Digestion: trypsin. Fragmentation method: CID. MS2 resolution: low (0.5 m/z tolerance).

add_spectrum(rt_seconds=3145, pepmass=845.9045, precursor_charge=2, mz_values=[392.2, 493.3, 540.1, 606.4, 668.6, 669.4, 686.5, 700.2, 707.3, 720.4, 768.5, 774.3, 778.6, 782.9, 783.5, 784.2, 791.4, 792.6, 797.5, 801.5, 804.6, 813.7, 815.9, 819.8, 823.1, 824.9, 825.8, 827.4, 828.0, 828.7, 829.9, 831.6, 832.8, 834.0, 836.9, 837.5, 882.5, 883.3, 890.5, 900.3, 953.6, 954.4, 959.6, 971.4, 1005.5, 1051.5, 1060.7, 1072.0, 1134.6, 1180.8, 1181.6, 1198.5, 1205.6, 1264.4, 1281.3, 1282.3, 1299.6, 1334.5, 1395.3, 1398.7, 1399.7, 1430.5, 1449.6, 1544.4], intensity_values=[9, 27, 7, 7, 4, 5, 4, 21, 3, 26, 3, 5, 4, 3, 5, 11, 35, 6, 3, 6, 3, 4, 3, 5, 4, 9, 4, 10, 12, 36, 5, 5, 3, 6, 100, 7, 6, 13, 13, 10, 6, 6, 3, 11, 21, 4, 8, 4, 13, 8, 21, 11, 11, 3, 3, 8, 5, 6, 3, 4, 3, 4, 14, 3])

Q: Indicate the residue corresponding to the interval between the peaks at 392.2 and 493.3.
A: Gap 101.1: threonine (T), residue mass 101.0.

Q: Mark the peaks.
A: 392.2 (y3), 493.3 (y4), 540.1 (b5-NH3), 606.4 (y5), 669.4 (b6-NH3), 720.4 (y6), 774.3 (y7-NH3), 791.4 (y7), 792.6 (y7 13C), 836.9 (p-H2O^2), 882.5 (b8-H2O), 883.3 (b8-NH3), 890.5 (y8), 900.3 (b8), 954.4 (b9-NH3), 971.4 (b9), 1005.5 (y9), 1134.6 (y10), 1181.6 (b11-NH3), 1198.5 (b11), 1205.6 (y11), 1299.6 (b12), 1449.6 (y13)

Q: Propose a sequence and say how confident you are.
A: QIDEAEDVANLTMNK, 0.99

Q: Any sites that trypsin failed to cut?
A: Missed sites: 0.

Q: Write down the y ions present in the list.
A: y3, y4, y5, y6, y7, y8, y9, y10, y11 and y13.

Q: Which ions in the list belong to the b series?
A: b8, b9, b11 and b12.

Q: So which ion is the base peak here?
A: You are looking at p-H2O^2 at m/z 836.9, which corresponds to the whole peptide after loss of water.